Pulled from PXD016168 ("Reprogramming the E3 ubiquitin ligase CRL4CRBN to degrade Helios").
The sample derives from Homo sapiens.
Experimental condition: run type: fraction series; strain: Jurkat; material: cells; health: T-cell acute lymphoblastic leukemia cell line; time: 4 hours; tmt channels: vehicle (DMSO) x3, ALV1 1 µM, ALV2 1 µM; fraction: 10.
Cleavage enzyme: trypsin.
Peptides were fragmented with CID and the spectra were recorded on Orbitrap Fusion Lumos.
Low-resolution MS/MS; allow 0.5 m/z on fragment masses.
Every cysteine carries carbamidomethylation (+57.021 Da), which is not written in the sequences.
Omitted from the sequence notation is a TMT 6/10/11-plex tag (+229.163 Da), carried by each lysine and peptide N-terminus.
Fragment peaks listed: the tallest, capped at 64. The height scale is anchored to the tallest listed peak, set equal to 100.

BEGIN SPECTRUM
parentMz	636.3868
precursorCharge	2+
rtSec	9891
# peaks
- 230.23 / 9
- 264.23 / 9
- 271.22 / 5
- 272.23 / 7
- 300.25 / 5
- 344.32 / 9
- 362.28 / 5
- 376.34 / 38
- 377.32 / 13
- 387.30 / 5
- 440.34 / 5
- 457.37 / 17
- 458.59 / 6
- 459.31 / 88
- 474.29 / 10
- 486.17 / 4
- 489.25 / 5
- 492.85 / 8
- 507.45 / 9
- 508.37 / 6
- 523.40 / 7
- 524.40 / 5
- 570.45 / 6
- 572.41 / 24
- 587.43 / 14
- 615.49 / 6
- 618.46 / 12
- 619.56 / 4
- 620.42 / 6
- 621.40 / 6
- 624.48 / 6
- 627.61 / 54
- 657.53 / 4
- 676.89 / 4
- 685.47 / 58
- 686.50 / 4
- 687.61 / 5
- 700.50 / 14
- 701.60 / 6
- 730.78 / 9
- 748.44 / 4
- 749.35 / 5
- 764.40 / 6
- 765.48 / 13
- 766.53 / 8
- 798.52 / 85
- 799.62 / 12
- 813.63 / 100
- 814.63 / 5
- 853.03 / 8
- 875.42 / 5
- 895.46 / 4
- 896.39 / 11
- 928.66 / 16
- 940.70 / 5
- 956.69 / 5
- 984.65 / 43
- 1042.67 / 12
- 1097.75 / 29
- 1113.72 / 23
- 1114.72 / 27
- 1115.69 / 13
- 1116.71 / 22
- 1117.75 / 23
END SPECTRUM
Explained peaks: {"y6": 813.63, "b2": 459.31, "b5": 798.52, "b4": 685.47, "parent-H2O++": 627.61, "b6": 984.65, "b7": 1097.75, "b3": 572.41, "y3-NH3": 457.37, "y7": 928.66, "y5": 700.50, "y4": 587.43, "b5 M+1": 799.62, "y3": 474.29, "b1": 344.32, "y5 M+1": 701.60, "y4-NH3": 570.45, "y2-NH3": 271.22, "a6": 956.69, "y6 M+1": 814.63, "b4 M+1": 686.50, "a4": 657.53}
Suggested sequence: NDLIIWIR
Confidence: 0.99
Modified residues: only the fixed ones | Error: -0.8 ppm | Matched intensity: 61% | Backbone bonds with an ion: 7 of 7 | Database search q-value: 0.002 | From protein: DNA excision repair protein ERCC-6-like (ERCC6L, Q2NKX8) | Location: 365-372 | Protein's organism: Homo sapiens